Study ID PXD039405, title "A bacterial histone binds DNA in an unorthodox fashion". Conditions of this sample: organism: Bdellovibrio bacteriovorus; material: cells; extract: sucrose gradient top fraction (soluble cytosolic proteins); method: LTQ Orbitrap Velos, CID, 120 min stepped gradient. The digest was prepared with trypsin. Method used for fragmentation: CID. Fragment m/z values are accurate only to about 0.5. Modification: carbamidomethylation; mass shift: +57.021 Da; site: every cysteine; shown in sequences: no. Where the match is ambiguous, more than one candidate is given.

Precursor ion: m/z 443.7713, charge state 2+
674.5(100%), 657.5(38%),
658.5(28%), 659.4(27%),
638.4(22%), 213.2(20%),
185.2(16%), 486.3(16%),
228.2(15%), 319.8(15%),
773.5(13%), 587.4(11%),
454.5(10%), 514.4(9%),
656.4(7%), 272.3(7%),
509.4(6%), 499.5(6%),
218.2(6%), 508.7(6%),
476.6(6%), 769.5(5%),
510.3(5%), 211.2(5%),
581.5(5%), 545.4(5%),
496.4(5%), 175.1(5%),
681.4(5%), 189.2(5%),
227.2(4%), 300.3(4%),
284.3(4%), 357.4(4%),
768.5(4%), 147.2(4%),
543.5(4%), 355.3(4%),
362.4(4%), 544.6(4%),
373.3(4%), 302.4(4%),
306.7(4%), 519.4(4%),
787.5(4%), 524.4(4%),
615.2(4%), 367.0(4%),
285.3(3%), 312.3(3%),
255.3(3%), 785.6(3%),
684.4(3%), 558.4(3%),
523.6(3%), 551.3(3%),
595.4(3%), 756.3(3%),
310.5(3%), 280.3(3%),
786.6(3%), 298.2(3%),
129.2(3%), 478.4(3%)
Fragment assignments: y_6 674.5, y_6-NH3 657.5, b_2 213.2, a_2 185.2, y_4 486.3, y_5 587.4, b_5 514.4, y_6-H2O 656.4, y_7-H2O 769.5, b_5-H2O 496.4, y_1 175.1, b_3 300.3, y_7 787.5
Ranked matches: {"VLSTLTPR": "99%"}
Precursor mass error: -0.4 ppm; Matched intensity: 44%; Cleavages seen: 6 of 7; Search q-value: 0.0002; Source protein: RNA polymerase sigma factor SigA (sigA, A0A150WRT7); Location: 543-550; Taxon: Bdellovibrio bacteriovorus; Observed mass: 885.528 Da